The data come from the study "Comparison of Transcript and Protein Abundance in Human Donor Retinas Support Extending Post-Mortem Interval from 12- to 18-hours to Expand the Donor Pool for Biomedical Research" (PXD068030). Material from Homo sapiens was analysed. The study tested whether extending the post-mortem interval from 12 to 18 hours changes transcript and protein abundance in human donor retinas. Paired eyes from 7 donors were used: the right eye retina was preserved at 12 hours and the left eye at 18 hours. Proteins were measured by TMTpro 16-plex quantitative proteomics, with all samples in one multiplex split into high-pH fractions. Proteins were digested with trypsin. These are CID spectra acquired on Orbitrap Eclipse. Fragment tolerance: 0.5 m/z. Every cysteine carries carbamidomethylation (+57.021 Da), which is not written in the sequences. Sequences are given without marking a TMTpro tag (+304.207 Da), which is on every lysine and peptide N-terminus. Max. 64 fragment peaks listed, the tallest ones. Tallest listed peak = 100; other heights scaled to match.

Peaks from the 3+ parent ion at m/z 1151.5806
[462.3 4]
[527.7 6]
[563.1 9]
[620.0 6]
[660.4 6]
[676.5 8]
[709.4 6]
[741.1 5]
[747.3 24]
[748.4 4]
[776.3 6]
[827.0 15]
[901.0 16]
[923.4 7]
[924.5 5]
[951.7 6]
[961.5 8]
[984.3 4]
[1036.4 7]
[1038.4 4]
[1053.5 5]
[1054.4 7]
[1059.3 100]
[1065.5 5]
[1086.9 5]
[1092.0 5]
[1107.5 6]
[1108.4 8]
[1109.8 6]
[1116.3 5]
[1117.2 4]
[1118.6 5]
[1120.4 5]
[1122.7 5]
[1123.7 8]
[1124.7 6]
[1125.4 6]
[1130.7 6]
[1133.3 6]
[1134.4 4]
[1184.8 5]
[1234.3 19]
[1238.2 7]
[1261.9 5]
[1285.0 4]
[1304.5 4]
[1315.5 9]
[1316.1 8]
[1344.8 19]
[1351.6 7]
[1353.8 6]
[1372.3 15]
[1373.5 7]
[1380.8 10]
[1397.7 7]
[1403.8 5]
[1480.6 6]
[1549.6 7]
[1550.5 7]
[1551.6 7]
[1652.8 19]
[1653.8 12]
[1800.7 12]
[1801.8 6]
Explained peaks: 747.3 is y7, 961.5 is y9, 1800.7 is y17, 901.0 is y17^2, 951.7 is y18^2, 1315.5 is y25^2, 923.4 is b6, 1054.4 is b7, 1351.6 is b10, 1652.8 is b13, 827.0 is b13^2, 1353.8 is b23^2, 1036.4 is b7-18, 1107.5 is b8-18, 1344.8 is b23-18^2, 748.4 is y7 13C, 924.5 is b6 13C, 1653.8 is b13 13C, 1801.8 is y17 13C
Candidate: MGMEAVMALLEATPDTPACVVTLSGNQSVR [0.90]
PTMs: only the fixed ones; Formula: C139[13C]7H247N37[15N]2O48S4; Monoisotopic mass: 3451.7144 Da; Explained intensity: 33%; Bonds covered: 8 of 29; Protein: ATP-dependent 6-phosphofructokinase, liver type (PFKL, P17858); Precursor neutral mass: 3451.720 Da; Order taken from the database: M1-A5, A8-L10, E11-A12, P14-V21, T22-L23, S24-R30